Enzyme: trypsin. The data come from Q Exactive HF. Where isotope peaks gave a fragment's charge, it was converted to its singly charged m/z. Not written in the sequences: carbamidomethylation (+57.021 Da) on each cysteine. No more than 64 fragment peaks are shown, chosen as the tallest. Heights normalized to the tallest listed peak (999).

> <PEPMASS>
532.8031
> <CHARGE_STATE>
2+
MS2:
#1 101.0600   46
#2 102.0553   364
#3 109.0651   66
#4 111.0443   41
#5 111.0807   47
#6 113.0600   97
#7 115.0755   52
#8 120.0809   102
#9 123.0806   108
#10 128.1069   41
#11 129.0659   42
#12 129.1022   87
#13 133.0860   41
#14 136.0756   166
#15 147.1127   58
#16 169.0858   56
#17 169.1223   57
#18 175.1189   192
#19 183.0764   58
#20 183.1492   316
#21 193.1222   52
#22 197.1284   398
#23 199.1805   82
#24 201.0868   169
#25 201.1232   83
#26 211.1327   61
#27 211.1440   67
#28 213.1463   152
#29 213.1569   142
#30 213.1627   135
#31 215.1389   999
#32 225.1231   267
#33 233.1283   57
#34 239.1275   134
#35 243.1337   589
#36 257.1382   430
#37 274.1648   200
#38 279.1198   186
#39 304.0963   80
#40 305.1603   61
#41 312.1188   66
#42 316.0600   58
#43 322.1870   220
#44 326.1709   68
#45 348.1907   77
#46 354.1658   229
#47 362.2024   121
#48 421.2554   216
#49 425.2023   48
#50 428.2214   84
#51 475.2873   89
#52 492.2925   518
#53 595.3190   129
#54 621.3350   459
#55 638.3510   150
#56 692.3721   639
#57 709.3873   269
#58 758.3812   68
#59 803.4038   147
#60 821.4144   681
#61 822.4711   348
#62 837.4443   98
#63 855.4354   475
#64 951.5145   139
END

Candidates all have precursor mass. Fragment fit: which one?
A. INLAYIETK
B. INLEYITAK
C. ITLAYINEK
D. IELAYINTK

Answer: D
Per candidate, the matched b and y ions number 2 for A, 2 for B, 3 for C and 8 for D.

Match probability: 0.99
Peak labels: 102.06 E immonium, 129.10 y1-H2O, 136.08 Y immonium, 147.11 y1, 215.14 a2, 225.12 b2-H2O, 243.13 b2, 348.19 LAY internal, 362.20 y3, 475.29 y4, 638.35 y5, 709.39 y6, 822.47 y7, 951.51 y8